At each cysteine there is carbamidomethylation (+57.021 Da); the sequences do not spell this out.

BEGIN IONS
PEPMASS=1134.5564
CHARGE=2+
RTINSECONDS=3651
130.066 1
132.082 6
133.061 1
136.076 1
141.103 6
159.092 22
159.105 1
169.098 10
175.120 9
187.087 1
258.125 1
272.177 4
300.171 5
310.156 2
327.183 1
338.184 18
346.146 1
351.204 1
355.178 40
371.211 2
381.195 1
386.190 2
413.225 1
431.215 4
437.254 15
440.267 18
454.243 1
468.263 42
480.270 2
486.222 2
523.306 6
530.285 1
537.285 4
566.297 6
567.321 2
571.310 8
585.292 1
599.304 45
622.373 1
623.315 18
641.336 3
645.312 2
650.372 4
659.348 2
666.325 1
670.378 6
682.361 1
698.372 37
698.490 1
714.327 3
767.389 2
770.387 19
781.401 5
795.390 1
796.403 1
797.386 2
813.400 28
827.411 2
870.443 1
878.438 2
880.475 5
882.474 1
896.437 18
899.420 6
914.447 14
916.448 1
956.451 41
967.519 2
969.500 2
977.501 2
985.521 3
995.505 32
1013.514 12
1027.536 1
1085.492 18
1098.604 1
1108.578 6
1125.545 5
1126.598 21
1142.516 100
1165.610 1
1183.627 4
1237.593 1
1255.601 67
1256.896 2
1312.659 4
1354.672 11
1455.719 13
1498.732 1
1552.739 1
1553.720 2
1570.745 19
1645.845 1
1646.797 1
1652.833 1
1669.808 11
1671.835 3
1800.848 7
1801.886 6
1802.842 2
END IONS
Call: PAWLMVDTVIGEGEFGEVYR
Certainty: 0.99
Lower-ranked matches: none
Modifications: none; Molecular formula: C104H154N24O31S; Precursor mass error: +2.2 ppm; Matched intensity: 88%; Source protein: Ephrin type-A receptor 1 (EPHA1, P21709); Taxon: Homo sapiens; Order taken from the database: P1-A2, G13-E14
Fragment matches: 136.076: imm(Y); 141.103: a2; 159.092: imm(W); 169.098: b2; 175.120: y1; 258.125: AW internal; 272.177: WL-CO internal; 300.171: WL internal; 327.183: a3; 338.184: y2; 346.146: MVD internal; 355.178: b3; 371.211: AWL internal; 431.215: WLM internal; 437.254: y3; 440.267: a4; 468.263: b4; 530.285: WLMV internal; 566.297: y4; 571.310: a5; 599.304: b5; 623.315: y5; 670.378: a6; 698.372: b6; 770.387: y6; 795.390: b7-H2O; 813.400: b7; 896.437: b8-H2O; 914.447: b8; 956.451: y8; 985.521: a9; 995.505: b9-H2O; 1013.514: b9; 1085.492: y9; 1098.604: a10; 1125.545: prec-H2O++; 1126.598: b10; 1142.516: y10; 1165.610: b11-H2O; 1183.627: b11; 1237.593: y11-H2O; 1255.601: y11; 1312.659: b12; 1354.672: y12; 1455.719: y13; 1498.732: b14; 1552.739: y14-H2O; 1553.720: y14-NH3; 1570.745: y14; 1669.808: y15; 1800.848: y16

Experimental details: This one is from Homo sapiens. Fragmentation method: HCD.